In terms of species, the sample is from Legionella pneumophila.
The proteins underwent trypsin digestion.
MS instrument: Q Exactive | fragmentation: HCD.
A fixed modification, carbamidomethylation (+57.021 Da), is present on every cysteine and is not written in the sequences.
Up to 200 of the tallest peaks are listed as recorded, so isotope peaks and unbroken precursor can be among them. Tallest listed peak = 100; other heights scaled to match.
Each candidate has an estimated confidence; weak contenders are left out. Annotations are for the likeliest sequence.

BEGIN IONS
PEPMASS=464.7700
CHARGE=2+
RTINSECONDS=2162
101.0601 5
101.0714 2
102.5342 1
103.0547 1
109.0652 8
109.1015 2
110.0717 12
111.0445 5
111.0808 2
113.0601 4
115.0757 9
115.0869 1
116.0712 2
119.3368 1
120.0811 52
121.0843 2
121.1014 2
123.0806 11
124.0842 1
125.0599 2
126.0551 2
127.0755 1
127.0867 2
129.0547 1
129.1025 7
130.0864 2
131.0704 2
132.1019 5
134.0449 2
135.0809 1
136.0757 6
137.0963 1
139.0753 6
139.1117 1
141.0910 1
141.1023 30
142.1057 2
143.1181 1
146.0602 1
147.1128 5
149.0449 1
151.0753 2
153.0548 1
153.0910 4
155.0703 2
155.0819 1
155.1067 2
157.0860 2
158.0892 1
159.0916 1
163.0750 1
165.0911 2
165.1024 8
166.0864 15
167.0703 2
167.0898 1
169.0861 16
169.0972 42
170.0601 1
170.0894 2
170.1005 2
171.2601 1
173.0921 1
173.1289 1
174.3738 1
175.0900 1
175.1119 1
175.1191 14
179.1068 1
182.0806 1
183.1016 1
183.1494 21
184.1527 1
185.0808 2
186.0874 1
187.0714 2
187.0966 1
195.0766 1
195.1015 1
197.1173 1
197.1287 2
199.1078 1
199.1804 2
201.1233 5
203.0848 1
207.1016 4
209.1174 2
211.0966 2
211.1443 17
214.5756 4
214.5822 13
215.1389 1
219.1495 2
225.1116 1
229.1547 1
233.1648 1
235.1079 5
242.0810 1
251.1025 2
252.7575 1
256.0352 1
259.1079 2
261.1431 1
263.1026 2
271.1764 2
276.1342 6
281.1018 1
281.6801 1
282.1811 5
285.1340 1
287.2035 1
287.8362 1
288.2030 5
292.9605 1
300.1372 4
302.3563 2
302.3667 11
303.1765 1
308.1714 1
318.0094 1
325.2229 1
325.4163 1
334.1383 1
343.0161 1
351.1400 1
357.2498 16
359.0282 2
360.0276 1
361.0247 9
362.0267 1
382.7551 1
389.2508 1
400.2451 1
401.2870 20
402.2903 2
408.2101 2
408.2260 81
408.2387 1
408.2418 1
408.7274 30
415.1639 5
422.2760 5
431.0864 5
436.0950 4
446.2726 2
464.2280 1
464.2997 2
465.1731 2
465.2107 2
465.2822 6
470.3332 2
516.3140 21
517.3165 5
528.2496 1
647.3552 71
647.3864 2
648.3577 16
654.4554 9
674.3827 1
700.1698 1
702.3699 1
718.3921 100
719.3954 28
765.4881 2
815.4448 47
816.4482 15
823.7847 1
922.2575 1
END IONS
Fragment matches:
- y1, 175.12
- y2, 288.20
- y3, 401.29
- y4, 516.31
- y5, 647.36
- y6, 718.39
- y7, 815.44
- y7(2+), 408.23
- b2, 211.14
- b3, 282.18
- b5, 528.25
- y2-NH3, 271.18
- a2, 183.15
- internal-PA-CO, 141.10
- internal-PA, 169.10
- internal-AM-CO, 175.09
- internal-AM, 203.08
- internal-PAM, 300.14
- internal-PAMD, 415.16
- internal-PA-CO+i, 142.11
- internal-PA+i, 170.10
- a2+i, 184.15
- y3+i, 402.29
- y7(2+)+i, 408.73
- y4+i, 517.32
- y5+i, 648.36
- y6+i, 719.40
- y7+i, 816.45
Suggested sequence: LPAMDLLR
How sure: 0.99
Modified residues: none
Elemental formula: C41H73N11O11S
Calculated monoisotopic mass: 927.5212 Da
Mass error: +4.6 ppm
Backbone bonds with an ion: 7 of 7
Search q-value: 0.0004
Residues the ladder does not order: none